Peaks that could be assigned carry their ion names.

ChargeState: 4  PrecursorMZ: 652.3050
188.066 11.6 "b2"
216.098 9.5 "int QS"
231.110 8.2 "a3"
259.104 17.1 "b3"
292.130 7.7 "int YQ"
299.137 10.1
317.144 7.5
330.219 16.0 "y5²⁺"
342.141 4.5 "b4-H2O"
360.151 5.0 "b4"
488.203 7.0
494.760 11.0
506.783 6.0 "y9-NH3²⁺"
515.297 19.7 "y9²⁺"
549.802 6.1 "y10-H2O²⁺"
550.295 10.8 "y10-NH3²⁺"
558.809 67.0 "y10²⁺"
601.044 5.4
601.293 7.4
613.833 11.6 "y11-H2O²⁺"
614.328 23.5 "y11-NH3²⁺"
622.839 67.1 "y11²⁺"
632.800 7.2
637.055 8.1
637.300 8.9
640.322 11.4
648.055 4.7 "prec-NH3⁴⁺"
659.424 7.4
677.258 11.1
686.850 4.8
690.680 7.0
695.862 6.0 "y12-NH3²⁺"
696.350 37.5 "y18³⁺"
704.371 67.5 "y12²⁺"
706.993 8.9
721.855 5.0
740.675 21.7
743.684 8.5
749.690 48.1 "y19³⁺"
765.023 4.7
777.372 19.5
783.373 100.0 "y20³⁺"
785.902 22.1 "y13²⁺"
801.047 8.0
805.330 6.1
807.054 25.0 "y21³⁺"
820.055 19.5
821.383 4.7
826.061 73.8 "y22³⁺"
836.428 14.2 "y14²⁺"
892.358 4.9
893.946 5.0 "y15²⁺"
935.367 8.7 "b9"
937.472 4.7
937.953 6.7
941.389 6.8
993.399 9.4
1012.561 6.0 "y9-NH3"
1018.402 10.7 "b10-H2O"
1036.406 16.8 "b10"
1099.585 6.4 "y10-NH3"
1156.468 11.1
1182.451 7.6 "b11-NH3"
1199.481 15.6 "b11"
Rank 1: [Carbamyl]-SGATC[Carbamidomethyl]GRSDTYYQSPTGDRIRSK, confident
Intensity explained: 74%
Bond coverage: 13 of 22
From protein: Methyl-CpG-binding domain protein 1 (MBD1, Q9UIS9)
Location: 24-46
Order taken from the database: G6-S8, P15-D18, R19-K23

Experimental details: Derived from Homo sapiens. The sample: strain: U2OS; treatment: untreated; time: 0 h; extract: His10-SUMO-2 conjugate purification (denaturing). Peptides were generated by digestion with trypsin. For these spectra the fragmentation method was HCD.